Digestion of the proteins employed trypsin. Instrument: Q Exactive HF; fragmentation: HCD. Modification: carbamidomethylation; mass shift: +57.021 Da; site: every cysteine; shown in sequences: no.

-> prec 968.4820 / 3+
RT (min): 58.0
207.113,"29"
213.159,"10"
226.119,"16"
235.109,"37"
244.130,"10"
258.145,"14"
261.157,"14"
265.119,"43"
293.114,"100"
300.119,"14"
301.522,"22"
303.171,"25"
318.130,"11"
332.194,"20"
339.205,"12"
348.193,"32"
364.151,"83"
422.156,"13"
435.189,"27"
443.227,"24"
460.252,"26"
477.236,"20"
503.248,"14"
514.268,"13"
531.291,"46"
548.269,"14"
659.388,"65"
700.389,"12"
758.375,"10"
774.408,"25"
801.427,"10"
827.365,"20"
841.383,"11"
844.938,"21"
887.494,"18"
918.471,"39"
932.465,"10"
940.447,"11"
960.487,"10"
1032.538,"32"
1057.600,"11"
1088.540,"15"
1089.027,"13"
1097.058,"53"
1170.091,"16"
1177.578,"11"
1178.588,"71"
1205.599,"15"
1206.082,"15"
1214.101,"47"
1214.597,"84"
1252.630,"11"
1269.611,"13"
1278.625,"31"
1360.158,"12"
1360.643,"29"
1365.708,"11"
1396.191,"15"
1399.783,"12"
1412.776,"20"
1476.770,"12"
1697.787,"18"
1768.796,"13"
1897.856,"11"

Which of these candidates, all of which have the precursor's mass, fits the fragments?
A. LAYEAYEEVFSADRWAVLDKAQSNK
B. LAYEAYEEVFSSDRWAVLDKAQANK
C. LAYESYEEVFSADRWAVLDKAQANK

The answer is LAYEAYEEVFSSDRWAVLDKAQANK, option B.

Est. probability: 0.99
What each peak is:
| m/z | ion |
|---|---|
| 207.11 | internal AY-CO |
| 213.16 | internal VL |
| 235.11 | internal AY |
| 244.13 | y2-NH3 |
| 261.16 | y2 |
| 265.12 | internal YE-CO |
| 293.11 | internal YE |
| 332.19 | y3 |
| 348.19 | b3 |
| 364.15 | internal AYE |
| 422.16 | internal YEE |
| 435.19 | internal AYEA |
| 443.23 | y4-NH3 |
| 460.25 | y4 |
| 477.24 | b4 |
| 514.27 | y5-NH3 |
| 531.29 | y5 |
| 548.27 | b5 |
| 659.39 | y6 |
| 700.39 | y12++ |
| 774.41 | y7 |
| 801.43 | y14++ |
| 844.94 | y15++ |
| 887.49 | y8 |
| 918.47 | y16++ |
| 1032.54 | y18++ |
| 1057.60 | y10 |
| 1088.54 | y19-NH3++ |
| 1097.06 | y19++ |
| 1178.59 | y20++ |
| 1205.60 | y21-NH3++ |
| 1214.10 | y21++ |
| 1214.60 | y21++ 13C |
| 1269.61 | y22-H2O++ |
| 1278.63 | y22++ |
| 1360.16 | y23++ |
| 1399.78 | y12 |